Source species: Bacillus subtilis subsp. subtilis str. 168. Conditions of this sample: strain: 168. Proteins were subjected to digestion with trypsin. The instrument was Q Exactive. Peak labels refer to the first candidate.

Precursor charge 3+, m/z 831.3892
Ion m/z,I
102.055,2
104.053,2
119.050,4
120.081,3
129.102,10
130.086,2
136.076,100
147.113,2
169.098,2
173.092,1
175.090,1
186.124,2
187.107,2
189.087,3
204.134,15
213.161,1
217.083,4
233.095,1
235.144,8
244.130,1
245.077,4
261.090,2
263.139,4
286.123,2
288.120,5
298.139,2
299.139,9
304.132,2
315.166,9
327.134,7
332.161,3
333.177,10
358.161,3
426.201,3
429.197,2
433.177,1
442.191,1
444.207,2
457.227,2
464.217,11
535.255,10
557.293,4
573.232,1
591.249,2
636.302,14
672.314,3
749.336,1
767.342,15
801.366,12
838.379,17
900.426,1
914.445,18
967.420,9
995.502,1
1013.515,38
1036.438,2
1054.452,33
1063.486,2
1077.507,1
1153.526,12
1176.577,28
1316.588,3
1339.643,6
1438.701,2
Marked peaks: 147.113 [y1], 204.134 [y2], 333.177 [y3], 464.217 [y4], 535.255 [y5], 636.302 [y6], 767.342 [y7], 838.379 [y8], 967.420 [y9], 1054.452 [y10], 1153.526 [y11], 1316.588 [y12], 244.130 [b2], 444.207 [b4], 557.293 [b5], 672.314 [b6], 801.366 [b7], 914.445 [b8], 1013.515 [b9], 1176.577 [b10], 1339.643 [b11], 1438.701 [b12], 129.102 [y1-H2O], 130.086 [y1-NH3], 186.124 [y2-H2O], 187.107 [y2-NH3], 315.166 [y3-H2O], 749.336 [y7-H2O], 1036.438 [y10-H2O], 426.201 [b4-H2O], 995.502 [b9-H2O], 173.092 [int(TA)], 189.087 [int(SE-CO)], 213.161 [int(IV)], 217.083 [int(SE)], 233.095 [int(MT)], 235.144 [int(VY-CO)], 245.077 [int(DE)], 261.090 [int(ME)], 263.139 [int(VY)], 286.123 [int(AMT-H2O)], 288.120 [int(SEA)], 299.139 [int(YY-CO)], 304.132 [int(AMT)], 327.134 [int(YY)], 358.161 [int(IDE)], 429.197 [int(DEAI)], 433.177 [int(EAMT)], 457.227 [int(DEIV)], 102.055 [imm E], 104.053 [imm M], 136.076 [imm Y]
ID: KDEAIDEIVYYVSEAMTAMEGK 99%
Calculated monoisotopic mass: 2491.1498 Da | Error: -1.6 ppm | Bonds covered: 19 of 21 | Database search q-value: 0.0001 | Protein: UPF0354 protein YtpQ (ytpQ, O34496) | Protein's organism: Bacillus subtilis | Neutral mass: 2491.146 Da | Residues whose order the peaks leave open: K1-D2, E3-A4